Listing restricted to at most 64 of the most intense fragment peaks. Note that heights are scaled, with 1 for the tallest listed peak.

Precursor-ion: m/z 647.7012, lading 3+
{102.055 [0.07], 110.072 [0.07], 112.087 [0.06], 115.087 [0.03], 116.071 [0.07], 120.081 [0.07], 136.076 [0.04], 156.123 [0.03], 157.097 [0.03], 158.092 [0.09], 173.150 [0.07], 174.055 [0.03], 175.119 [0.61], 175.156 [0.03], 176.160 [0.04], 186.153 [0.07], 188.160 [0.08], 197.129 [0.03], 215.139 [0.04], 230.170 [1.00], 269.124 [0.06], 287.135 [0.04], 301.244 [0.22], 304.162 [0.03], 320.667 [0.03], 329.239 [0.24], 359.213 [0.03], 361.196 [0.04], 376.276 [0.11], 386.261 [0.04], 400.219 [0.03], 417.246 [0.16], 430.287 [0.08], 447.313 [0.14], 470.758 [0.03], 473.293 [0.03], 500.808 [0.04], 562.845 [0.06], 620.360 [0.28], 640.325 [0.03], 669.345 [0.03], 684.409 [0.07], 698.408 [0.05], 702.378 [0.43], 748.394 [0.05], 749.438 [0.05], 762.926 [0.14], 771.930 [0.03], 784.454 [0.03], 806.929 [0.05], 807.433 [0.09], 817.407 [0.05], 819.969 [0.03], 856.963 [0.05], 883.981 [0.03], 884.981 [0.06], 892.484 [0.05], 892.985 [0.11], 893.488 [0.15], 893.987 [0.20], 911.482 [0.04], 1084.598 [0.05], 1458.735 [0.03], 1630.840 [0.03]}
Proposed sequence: (+229.16)-VTW(+3.99)FK(+229.16)DGVEIER, 0.90
Formula: C83[13C]8H143N19[15N]2O25; Calculated monoisotopic mass: 1940.0773 Da; Taxon: Mus musculus; Order not shown by the fragments: F4-K5, G7-V8
Peak labels:
y1: 175.119
y2: 304.162
y3: 417.246
y6: 702.378
y7: 817.407
y11²⁺: 806.929
b1: 329.239
b2: 430.287
b3: 620.360
b5²⁺: 562.845
b8²⁺: 698.408
b9²⁺: 762.926
y1-NH3: 158.092
y2-NH3: 287.135
y3-NH3: 400.219
a1: 301.244
internal GV: 157.097
internal K(+229.16)D: 473.293
imm. E: 102.055
imm. R-NH3: 112.087
imm. F: 120.081
intact tag: 230.170
y11²⁺ iso1: 807.433

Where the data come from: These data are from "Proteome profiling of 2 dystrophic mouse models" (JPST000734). The sample derives from Mus musculus. Proteome profiling of tibialis anterior muscle from wild-type C57BL/6 mice and two dystrophin-deficient Duchenne muscular dystrophy models (mdx and mdx52) at three ages, with three mice per group. Each age was analysed as one TMT10 set containing all three genotypes, then fractionated by peptide isoelectric focusing. Sample details: strain: C57BL/6 background; material: tibialis anterior muscle; health: mixed: healthy and Duchenne muscular dystrophy models; multiplexed genotypes: wild type, mdx, mdx52 (3 mice each); fraction: IEF fraction 68. Peptides were generated by digestion with trypsin. Recorded with HCD fragmentation (instrument: Q Exactive).